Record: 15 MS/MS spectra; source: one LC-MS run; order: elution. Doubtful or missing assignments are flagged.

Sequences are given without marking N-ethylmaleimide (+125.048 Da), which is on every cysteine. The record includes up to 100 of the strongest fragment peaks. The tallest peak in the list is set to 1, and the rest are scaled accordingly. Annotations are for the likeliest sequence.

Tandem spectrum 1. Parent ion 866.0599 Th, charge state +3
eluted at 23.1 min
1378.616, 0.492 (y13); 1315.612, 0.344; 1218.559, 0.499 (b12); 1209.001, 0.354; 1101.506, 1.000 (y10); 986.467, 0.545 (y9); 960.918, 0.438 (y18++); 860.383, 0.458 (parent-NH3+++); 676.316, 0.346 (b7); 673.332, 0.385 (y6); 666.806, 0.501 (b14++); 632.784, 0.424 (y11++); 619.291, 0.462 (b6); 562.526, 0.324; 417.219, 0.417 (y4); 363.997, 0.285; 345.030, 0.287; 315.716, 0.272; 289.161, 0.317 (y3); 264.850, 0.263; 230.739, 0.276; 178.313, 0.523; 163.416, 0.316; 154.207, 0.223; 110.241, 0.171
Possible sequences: {"APQHGQGPPQGYGGYDGQQQQQGGR": "fairly high"}
Mods: none
Formula: C108H158N38O38
Precursor error: -0.8 ppm
Bonds covered: 9 of 24
Neutral mass: 2595.158 Da

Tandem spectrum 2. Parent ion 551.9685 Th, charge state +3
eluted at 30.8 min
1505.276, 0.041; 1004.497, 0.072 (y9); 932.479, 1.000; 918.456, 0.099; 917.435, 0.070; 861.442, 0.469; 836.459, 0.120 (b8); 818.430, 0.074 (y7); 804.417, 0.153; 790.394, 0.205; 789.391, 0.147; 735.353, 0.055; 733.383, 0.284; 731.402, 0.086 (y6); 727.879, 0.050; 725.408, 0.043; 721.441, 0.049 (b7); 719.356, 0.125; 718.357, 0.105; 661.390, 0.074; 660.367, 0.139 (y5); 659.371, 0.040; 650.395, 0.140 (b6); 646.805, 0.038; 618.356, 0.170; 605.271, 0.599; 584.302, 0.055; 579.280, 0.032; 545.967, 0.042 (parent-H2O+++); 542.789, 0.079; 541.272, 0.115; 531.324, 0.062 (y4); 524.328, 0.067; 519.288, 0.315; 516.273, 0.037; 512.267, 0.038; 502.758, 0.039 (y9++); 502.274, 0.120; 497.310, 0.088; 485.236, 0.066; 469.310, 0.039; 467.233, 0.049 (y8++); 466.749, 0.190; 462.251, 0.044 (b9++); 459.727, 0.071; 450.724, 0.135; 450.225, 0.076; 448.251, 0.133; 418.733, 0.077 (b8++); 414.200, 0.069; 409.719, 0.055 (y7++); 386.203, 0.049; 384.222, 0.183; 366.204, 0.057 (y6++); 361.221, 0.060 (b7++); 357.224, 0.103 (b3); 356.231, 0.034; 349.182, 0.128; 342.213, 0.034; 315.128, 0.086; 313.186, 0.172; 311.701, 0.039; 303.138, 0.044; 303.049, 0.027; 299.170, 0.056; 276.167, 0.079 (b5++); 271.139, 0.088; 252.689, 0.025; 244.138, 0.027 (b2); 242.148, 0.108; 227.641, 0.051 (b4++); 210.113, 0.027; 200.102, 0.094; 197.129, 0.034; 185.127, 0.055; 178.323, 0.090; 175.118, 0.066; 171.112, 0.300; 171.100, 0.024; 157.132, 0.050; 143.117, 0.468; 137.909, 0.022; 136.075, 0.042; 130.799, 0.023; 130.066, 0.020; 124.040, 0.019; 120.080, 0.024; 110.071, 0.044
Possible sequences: {"SRIPPVADSAEVERK": "high"}
Mods: none
Formula: C70H120N22O24
Precursor error: -0.6 ppm
Bonds covered: 10 of 14
Neutral mass: 1652.884 Da
Further peaks fit a co-eluting peptide: AVAGADVAVSSR (2+), giving b2 171.112, y1 175.118, b3 242.148, b4 299.170, y3 349.182, y4 448.251, b6 485.236, y5 519.288, b7 584.302, y6 618.356, y7 733.383, y8 804.417, y9 861.442, y10 932.479

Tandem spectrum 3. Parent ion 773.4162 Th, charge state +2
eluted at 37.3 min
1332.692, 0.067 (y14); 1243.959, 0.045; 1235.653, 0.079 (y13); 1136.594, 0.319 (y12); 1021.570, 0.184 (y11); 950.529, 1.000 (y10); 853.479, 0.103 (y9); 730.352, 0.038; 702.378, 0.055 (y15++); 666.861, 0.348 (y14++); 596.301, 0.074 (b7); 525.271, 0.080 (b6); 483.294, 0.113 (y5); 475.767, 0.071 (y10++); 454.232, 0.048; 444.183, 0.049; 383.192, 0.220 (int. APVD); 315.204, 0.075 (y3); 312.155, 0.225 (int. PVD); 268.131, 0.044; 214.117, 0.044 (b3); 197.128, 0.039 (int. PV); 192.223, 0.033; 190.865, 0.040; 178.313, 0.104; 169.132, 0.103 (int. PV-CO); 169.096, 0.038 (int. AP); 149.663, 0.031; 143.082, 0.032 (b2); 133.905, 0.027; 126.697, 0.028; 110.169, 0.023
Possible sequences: {"AAAPVDAPPATTPAPAK": "high"}
Mods: none
Formula: C69H112N18O22
Precursor error: -1.3 ppm
Bonds covered: 9 of 16
Neutral mass: 1544.818 Da

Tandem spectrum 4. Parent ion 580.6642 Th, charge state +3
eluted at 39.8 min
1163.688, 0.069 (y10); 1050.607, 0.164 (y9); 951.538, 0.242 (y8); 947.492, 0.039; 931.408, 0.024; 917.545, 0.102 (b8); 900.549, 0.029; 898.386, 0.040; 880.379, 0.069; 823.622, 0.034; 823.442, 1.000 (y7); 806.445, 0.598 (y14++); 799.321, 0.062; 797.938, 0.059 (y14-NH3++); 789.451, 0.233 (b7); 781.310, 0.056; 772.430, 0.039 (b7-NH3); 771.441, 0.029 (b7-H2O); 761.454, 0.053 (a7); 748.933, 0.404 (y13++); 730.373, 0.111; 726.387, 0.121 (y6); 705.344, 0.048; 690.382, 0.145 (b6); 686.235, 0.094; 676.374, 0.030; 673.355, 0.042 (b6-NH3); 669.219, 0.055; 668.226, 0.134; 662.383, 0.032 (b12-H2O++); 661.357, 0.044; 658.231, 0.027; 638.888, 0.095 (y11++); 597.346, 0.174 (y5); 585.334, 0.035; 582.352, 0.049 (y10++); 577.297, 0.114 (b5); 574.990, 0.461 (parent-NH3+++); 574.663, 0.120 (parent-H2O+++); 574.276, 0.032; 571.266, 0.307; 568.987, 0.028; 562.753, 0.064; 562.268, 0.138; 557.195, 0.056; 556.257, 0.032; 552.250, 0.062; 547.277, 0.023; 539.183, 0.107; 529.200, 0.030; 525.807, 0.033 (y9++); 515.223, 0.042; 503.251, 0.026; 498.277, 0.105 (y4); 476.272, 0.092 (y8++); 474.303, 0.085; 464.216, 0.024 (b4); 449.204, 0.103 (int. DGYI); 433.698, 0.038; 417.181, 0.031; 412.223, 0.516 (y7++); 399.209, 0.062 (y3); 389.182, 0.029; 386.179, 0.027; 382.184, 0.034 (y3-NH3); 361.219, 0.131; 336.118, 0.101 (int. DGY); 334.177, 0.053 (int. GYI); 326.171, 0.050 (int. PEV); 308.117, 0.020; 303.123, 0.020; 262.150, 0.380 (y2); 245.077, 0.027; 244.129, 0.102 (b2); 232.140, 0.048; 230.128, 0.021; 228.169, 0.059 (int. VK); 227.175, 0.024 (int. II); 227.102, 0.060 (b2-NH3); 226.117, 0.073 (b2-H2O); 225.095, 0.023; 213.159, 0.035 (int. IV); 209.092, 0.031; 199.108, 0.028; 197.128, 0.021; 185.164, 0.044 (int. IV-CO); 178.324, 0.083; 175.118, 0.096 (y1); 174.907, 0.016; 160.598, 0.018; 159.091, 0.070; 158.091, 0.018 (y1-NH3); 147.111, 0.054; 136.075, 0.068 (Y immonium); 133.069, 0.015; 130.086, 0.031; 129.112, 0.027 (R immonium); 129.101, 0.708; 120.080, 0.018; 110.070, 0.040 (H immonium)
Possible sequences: {"KDGYIIVKPEVVHSR": "high"}
Mods: none
Formula: C79H130N22O22
Precursor error: -1.3 ppm
Bonds covered: 13 of 14
Neutral mass: 1738.971 Da

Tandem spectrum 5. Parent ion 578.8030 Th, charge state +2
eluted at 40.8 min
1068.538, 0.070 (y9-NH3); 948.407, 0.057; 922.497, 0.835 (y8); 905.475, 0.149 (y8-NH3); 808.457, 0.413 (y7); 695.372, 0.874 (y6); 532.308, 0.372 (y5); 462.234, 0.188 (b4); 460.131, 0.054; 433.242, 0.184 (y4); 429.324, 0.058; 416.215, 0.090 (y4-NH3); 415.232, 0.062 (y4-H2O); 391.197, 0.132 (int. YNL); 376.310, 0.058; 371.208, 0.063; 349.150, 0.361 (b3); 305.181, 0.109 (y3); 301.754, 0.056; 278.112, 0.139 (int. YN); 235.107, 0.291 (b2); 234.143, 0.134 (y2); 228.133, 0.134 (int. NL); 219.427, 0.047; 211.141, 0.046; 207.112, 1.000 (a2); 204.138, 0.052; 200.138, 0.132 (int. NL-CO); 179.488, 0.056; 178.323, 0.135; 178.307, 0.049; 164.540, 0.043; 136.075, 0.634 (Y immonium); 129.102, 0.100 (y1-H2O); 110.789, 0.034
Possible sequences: {"AYNLYVQASK": "high"}
Mods: none
Formula: C53H81N13O16
Precursor error: -0.8 ppm
Bonds covered: 7 of 9
Neutral mass: 1155.591 Da

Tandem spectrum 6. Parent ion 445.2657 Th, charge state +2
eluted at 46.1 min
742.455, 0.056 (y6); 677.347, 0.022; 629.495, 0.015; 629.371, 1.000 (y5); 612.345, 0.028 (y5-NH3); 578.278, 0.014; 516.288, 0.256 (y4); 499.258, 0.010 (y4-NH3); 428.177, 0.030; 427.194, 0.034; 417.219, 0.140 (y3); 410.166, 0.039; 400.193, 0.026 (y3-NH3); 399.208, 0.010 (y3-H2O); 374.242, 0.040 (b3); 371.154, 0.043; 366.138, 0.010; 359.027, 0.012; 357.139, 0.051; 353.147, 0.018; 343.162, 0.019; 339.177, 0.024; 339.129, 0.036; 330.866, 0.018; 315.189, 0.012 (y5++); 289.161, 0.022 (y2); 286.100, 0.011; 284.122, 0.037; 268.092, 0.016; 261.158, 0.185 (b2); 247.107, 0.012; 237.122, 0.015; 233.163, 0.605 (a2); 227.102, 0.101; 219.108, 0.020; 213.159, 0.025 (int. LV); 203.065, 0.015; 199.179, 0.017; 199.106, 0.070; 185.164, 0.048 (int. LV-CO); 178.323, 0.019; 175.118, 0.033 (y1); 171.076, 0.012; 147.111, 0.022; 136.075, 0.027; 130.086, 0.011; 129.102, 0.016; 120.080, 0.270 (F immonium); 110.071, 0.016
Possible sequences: {"FILVQNR": "high"}
Mods: none
Formula: C41H68N12O10
Precursor error: -1.4 ppm
Bonds covered: 6 of 6
Neutral mass: 888.517 Da

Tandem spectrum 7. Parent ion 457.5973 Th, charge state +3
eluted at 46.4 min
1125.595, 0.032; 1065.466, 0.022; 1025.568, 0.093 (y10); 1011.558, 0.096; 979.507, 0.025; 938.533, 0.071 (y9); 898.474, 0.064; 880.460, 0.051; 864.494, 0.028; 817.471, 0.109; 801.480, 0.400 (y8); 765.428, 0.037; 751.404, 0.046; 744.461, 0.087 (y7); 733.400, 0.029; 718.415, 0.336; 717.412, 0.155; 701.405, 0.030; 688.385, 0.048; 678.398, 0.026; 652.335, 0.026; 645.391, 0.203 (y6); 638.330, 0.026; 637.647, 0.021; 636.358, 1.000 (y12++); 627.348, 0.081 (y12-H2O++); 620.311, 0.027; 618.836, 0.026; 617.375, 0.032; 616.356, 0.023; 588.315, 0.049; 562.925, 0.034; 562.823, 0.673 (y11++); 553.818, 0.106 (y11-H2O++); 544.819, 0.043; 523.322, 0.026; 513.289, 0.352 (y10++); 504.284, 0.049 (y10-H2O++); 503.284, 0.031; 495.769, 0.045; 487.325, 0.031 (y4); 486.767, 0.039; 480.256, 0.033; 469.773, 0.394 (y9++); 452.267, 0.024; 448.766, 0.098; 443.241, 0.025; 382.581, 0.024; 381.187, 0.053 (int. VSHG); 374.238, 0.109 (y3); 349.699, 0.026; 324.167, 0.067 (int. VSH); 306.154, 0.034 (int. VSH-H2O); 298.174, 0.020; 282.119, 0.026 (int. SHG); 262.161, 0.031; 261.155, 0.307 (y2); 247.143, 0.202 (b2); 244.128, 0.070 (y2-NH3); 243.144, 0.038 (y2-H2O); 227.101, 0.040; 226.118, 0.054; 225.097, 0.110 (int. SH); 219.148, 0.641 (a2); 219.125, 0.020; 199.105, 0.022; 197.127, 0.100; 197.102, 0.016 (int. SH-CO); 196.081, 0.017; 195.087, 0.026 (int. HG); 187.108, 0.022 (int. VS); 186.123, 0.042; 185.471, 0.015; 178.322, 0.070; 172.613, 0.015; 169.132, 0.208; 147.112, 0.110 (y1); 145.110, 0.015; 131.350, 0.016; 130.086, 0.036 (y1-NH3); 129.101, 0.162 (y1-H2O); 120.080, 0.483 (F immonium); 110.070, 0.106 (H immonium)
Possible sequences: {"VFVSHGVGTLINK": "high"}
Mods: none
Formula: C63H103N17O17
Precursor error: -1.2 ppm
Bonds covered: 11 of 12
Neutral mass: 1369.770 Da

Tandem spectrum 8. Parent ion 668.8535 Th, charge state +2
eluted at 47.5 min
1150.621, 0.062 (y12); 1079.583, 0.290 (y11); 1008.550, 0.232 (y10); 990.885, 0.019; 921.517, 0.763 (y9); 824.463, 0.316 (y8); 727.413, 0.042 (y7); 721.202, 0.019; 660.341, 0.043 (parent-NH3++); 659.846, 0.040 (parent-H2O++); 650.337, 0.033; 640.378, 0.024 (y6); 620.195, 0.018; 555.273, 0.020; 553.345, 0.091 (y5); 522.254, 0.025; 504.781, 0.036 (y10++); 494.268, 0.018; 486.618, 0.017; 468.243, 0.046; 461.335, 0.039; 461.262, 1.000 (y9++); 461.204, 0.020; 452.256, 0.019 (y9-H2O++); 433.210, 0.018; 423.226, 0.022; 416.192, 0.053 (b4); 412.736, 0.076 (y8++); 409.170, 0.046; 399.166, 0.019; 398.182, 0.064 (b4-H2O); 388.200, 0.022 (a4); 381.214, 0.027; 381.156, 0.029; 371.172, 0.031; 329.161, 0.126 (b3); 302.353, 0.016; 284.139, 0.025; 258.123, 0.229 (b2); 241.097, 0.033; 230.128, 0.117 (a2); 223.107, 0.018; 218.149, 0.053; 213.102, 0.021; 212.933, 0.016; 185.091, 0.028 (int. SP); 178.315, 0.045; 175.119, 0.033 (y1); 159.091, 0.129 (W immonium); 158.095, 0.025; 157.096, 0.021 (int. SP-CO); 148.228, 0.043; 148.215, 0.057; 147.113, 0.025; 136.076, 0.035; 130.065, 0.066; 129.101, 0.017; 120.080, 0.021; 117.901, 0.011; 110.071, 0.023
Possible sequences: {"WAASPPSSPPLAR": "low", "WAASPPSSPPIAR": "low"}
Neutral mass: 1335.692 Da

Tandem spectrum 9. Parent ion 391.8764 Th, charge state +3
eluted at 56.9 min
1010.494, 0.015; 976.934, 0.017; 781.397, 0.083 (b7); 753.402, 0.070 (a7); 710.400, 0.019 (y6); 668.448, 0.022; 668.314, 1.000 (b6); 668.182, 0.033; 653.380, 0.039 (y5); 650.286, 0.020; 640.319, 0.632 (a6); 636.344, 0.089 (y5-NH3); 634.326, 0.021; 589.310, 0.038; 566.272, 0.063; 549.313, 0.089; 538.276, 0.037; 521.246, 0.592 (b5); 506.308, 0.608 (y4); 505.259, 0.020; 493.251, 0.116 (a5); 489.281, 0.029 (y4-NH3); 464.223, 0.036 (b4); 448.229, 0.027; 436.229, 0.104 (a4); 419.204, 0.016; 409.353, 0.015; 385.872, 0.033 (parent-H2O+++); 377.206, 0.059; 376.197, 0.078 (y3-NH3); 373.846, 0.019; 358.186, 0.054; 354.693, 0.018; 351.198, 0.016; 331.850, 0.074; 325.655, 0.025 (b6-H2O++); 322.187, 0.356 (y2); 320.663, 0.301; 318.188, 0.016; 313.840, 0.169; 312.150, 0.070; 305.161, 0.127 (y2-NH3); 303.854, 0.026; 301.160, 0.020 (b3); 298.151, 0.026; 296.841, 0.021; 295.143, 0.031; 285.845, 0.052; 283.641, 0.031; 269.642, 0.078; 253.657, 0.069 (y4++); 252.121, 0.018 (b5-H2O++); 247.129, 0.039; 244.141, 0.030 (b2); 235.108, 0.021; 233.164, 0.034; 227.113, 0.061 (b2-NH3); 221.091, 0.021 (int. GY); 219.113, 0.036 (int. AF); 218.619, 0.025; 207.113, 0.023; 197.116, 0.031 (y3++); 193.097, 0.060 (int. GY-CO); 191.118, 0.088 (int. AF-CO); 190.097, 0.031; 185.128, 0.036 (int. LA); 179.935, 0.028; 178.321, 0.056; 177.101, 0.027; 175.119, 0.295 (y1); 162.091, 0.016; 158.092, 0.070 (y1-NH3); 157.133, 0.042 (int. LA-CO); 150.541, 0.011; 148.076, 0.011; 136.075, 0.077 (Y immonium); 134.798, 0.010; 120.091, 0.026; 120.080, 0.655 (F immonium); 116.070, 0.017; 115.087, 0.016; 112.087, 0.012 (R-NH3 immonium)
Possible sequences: {"SRGYGFLAFR": "high"}
Mods: none
Formula: C55H80N16O13
Precursor error: -1.5 ppm
Bonds covered: 8 of 9
Neutral mass: 1172.607 Da

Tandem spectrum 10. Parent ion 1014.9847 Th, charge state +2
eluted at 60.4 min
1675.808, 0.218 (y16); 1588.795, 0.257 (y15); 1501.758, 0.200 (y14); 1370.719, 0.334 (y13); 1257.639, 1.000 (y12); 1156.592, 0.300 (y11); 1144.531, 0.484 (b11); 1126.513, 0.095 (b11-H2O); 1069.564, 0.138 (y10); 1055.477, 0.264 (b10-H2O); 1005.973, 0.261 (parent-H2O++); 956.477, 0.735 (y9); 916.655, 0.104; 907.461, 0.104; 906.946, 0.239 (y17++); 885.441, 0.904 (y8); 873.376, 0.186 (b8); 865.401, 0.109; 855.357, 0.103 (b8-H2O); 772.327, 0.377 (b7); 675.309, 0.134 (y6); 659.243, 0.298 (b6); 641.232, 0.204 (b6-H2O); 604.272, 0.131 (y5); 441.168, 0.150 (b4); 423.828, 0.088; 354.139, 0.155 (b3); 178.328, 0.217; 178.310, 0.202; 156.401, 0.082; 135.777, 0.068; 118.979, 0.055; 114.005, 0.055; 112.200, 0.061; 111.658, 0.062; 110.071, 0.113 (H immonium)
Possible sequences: {"SEHSSMITSLAPLAGEENR": "high"}
Mods: none
Formula: C83H137N25O32S
Precursor error: -1.7 ppm
Bonds covered: 12 of 18
Neutral mass: 2027.955 Da

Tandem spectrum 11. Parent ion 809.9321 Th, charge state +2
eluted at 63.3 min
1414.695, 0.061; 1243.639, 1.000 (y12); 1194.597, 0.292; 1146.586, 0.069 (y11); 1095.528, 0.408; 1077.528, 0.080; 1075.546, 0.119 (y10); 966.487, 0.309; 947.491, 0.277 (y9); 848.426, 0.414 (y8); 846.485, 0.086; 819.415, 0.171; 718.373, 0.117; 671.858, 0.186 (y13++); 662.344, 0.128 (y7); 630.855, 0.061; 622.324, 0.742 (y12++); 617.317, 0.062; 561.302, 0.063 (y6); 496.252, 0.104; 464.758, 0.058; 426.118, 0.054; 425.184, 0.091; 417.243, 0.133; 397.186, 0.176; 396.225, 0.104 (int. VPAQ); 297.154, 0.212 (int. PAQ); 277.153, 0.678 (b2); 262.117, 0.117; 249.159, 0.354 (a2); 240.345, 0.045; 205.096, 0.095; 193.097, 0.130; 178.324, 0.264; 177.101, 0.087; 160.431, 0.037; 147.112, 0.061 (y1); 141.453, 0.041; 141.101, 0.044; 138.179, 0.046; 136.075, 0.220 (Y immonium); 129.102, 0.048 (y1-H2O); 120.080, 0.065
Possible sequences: {"LYVPAQVWTTQGGAK": "high"}
Mods: none
Formula: C75H115N19O21
Precursor error: -1.1 ppm
Bonds covered: 9 of 14
Neutral mass: 1617.850 Da

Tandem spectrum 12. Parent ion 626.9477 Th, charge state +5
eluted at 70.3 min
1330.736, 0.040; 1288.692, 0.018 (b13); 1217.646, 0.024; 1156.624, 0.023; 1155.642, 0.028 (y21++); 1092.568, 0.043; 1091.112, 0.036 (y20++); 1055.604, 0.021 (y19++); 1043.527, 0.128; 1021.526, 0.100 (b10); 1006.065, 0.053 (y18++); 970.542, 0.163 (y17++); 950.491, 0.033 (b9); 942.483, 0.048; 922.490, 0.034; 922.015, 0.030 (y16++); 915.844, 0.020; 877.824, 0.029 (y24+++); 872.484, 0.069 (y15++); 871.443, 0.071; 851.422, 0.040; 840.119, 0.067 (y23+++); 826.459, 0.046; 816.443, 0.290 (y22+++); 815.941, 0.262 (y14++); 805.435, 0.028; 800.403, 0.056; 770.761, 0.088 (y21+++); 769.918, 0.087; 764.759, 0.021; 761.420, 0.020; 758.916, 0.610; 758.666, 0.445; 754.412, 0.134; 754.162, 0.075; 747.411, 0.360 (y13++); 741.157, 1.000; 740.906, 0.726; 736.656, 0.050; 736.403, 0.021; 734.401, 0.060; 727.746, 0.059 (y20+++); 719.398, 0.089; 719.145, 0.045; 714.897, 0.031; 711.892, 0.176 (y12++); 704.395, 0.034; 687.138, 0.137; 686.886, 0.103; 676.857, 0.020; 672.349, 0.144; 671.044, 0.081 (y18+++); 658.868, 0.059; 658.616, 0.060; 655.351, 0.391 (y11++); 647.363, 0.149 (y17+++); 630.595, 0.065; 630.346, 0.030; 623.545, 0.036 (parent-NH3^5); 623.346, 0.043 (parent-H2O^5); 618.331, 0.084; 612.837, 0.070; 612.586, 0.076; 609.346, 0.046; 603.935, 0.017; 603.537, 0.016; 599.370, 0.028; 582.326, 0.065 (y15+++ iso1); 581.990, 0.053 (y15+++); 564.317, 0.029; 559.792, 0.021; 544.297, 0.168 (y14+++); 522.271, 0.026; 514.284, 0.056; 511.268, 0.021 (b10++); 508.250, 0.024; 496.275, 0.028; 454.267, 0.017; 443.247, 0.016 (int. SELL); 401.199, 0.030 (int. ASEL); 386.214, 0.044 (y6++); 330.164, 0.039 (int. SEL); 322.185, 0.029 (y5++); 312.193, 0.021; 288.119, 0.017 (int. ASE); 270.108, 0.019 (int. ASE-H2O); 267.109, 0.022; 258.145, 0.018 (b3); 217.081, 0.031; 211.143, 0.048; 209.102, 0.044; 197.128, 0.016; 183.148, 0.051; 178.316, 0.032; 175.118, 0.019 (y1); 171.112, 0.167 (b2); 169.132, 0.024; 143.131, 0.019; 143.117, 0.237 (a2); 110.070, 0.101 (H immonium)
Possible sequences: {"VASELLAHEAVAPVLHAIPAQIEQRPSQR": "high"}
Mods: none
Formula: C138H228N42O41
Precursor error: -0.8 ppm
Bonds covered: 19 of 28
Neutral mass: 3129.702 Da

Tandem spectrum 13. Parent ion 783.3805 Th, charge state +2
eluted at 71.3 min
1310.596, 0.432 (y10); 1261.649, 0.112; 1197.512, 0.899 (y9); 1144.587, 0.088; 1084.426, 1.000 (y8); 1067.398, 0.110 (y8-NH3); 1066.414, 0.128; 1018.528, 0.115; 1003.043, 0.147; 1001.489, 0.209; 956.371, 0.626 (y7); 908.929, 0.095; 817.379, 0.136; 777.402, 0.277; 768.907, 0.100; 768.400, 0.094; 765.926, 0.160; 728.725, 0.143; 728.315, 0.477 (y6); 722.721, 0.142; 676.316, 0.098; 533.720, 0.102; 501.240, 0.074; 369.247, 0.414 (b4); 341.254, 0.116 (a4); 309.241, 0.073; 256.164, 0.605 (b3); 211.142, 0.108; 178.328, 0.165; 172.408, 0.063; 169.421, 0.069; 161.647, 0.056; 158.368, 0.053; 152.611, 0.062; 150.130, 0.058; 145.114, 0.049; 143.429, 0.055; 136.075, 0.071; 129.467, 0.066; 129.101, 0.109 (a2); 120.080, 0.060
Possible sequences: {"GVVIIQCPGCGNR": "fairly high"}
Mods: only the fixed ones
Formula: C66H108N20O20S2
Precursor error: -1.6 ppm
Bonds covered: 5 of 12
Neutral mass: 1564.746 Da

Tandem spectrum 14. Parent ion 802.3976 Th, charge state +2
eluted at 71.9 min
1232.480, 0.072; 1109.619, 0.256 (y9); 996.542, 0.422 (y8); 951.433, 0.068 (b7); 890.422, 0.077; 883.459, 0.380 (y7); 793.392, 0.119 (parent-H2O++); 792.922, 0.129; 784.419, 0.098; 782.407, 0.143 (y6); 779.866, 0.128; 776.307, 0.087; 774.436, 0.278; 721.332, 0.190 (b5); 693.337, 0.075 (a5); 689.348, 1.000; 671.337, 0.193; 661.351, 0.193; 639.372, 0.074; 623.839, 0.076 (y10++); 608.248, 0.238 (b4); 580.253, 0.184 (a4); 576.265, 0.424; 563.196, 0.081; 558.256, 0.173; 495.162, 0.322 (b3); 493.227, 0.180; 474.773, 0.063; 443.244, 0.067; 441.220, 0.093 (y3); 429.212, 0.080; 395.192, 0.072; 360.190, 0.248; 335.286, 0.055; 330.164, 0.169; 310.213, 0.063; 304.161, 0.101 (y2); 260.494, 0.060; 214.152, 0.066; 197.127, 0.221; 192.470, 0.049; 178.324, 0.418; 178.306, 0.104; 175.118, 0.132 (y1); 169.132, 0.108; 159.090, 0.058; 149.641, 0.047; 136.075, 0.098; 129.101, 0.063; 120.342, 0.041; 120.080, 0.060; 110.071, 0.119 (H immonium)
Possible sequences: {"CEHLITELVHER": "high"}
Mods: only the fixed ones
Formula: C69H110N20O22S
Precursor error: -1.1 ppm
Bonds covered: 9 of 11
Neutral mass: 1602.781 Da

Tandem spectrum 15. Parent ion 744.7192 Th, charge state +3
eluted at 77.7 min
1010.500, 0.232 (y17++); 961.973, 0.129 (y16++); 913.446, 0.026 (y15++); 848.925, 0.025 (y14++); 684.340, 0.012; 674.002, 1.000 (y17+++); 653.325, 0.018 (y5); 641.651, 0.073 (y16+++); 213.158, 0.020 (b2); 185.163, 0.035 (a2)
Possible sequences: {"IVPPEGWRPTFAIDTETFR": "fairly high"}
Mods: none
Formula: C104H154N26O29
Precursor error: -0.8 ppm
Bonds covered: 5 of 18
Neutral mass: 2231.136 Da

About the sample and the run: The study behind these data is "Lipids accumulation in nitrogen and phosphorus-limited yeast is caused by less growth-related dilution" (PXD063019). Species in the dataset: Yarrowia lipolytica and Rhodotorula toruloides. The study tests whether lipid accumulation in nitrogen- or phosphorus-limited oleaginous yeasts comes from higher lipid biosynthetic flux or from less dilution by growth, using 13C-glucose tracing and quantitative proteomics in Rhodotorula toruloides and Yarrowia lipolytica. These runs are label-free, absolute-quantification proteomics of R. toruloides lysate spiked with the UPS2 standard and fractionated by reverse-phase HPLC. Conditions of this sample: strain: IFO0880; material: cells; method: label-free data-dependent acquisition, Orbitrap Fusion Lumos. Enzyme used for proteolysis: trypsin. Precursors were fragmented using HCD.